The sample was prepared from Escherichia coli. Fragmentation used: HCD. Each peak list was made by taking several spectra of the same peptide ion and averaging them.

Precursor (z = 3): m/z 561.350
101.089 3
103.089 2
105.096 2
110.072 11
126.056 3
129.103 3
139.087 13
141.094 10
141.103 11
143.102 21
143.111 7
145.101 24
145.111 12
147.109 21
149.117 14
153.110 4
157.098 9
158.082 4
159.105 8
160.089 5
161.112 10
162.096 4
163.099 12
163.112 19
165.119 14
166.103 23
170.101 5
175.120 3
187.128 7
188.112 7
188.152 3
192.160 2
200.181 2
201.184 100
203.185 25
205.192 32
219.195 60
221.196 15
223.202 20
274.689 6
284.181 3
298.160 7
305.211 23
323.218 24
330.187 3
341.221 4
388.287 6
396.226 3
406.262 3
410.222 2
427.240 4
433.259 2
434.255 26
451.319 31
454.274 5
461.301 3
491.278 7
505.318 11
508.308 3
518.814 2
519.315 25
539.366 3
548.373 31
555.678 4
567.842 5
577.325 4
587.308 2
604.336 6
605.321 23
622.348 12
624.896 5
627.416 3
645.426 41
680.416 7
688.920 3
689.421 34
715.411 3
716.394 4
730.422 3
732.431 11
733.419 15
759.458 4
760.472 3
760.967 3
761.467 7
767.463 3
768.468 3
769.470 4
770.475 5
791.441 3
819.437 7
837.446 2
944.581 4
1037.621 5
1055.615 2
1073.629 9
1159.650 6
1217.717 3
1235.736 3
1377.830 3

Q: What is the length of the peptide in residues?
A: Residues: 7.

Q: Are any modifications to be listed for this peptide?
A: Affirmative: an iTRAQ 8-plex tag on the N-terminus, an iTRAQ 8-plex tag on K4 and an iTRAQ 8-plex tag on K7.

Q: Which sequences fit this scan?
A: (itraq8)-EGNK(itraq8)PPK(itraq8)
Certainty: confident

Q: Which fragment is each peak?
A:
274.689	y2++
305.211	intact tag
323.218	y3++
406.262	a1
434.255	b1
451.319	y1
491.278	b2
519.315	b4++
539.366	y4++
548.373	y2
555.678	parent-NH3+++
567.842	b5++
577.325	a3
587.308	b3-H2O
605.321	b3
624.896	y6++
627.416	y3-H2O
645.426	y3
1037.621	b4